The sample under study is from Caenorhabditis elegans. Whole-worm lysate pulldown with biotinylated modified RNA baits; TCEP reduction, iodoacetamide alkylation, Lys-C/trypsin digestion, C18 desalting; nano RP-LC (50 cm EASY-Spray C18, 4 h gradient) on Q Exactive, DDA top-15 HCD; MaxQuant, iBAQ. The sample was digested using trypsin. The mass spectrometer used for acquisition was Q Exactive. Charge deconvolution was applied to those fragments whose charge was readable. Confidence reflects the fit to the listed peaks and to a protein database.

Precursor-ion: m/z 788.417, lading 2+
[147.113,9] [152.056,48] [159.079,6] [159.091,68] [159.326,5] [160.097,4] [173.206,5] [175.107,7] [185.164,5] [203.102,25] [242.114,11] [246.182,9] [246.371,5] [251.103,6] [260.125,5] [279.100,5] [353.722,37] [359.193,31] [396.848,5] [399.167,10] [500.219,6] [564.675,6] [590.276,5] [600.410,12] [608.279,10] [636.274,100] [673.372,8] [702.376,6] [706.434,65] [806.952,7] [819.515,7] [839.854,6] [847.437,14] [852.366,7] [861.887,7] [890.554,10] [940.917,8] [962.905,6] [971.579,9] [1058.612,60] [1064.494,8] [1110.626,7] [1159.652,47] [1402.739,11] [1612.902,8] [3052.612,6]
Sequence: ETWTSEEIQLLVK
Assignment confidence: 99%
Runners-up: none close
Chemical formula: C71H114N16O24; Share of listed intensity explained: 35%; From protein: DnaJ homolog subfamily C member 2 (dnj-11, Q94216); Organism: Caenorhabditis elegans; Stretches of unproven order: E1-T2, E6-I8, Q9-L11
What each peak is:
mz,ion
147.113,y1
159.091,imm W
203.102,a2
246.182,y2
399.167,b3-H2O
500.219,b4-H2O
600.410,y5
673.372,y11++
971.579,y8
1058.612,y9
1159.652,y10